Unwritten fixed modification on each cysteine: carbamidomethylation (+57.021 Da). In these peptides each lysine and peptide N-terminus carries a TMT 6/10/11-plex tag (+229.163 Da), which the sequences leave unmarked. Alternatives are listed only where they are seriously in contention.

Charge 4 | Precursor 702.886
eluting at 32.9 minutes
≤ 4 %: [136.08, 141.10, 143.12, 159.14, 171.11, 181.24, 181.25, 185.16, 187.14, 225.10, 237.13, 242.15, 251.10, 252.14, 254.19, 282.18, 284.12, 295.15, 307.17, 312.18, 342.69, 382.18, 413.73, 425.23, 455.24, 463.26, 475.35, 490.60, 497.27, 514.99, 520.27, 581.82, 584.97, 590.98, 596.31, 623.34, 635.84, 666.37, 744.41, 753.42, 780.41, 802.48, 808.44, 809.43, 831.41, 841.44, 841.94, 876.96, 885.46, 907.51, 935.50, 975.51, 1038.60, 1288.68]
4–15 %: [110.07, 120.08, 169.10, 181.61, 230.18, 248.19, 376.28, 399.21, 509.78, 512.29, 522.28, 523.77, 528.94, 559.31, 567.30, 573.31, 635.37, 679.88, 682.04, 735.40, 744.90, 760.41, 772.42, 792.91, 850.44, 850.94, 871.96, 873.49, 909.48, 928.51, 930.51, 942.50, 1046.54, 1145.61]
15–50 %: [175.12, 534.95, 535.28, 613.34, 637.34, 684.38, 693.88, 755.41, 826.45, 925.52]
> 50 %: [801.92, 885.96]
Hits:
  YELHHHVQITDPAIVAAATLSHR | 99%
Formula: C123[13C]4H199N36[15N]O35
Theoretical neutral mass: 2807.5034 Da
Share of listed intensity explained: 80%
Backbone bonds with an ion: 21 of 22
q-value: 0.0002
Protein: Chaperone protein ClpB (clpB, P63285)
Taxon: Escherichia coli
Observed mass: 2807.515 Da
Order taken from the database: Y1-E2
Fragment annotation: {"801.92": "b11++", "885.96": "b13++", "826.45": "y8", "755.41": "y7", "637.34": "b8++", "684.38": "y6", "925.52": "y9", "535.28": "b11+++ isotope", "613.34": "y5", "534.95": "b11+++", "693.88": "b9++", "175.12": "y1", "942.50": "b14++", "523.77": "b6++", "792.91": "b11-H2O++", "573.31": "b7++", "909.48": "b5", "567.30": "b12+++", "735.40": "b10-H2O++", "772.42": "b4", "399.21": "y3", "850.94": "b12++ isotope", "512.29": "y4", "110.07": "imm(H)", "850.44": "b12++", "635.37": "b3", "522.28": "b2", "1145.61": "b7", "873.49": "y17-NH3++", "1046.54": "b6", "169.10": "int(PA)", "744.90": "b10++ isotope", "1038.60": "y10", "382.18": "y3-NH3", "876.96": "b13-H2O++", "171.11": "int(VA)", "141.10": "int(PA-CO)", "413.73": "y8++", "455.24": "b5++", "590.98": "b13+++", "744.41": "b10++", "136.08": "imm(Y)", "143.12": "int(VA-CO)", "295.15": "y2-NH3", "342.69": "y6++", "242.15": "int(QI)", "225.10": "int(SH)", "312.18": "y2", "596.31": "y5-NH3", "808.44": "y8-H2O", "841.94": "b12-NH3++", "425.23": "b8+++", "907.51": "y9-H2O", "463.26": "y9++", "809.43": "y8-NH3", "841.44": "b12-H2O++", "284.12": "int(DPA)", "307.17": "y5++", "282.18": "int(PAI)", "666.37": "y6-H2O", "237.13": "int(HV)"}

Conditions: The origin of the sample is Escherichia coli. Recorded for this sample: strain: DH5-alpha; material: cell lysate digest; medium: LB broth. The peptides come from proteins digested with trypsin. These are HCD spectra acquired on Orbitrap Fusion.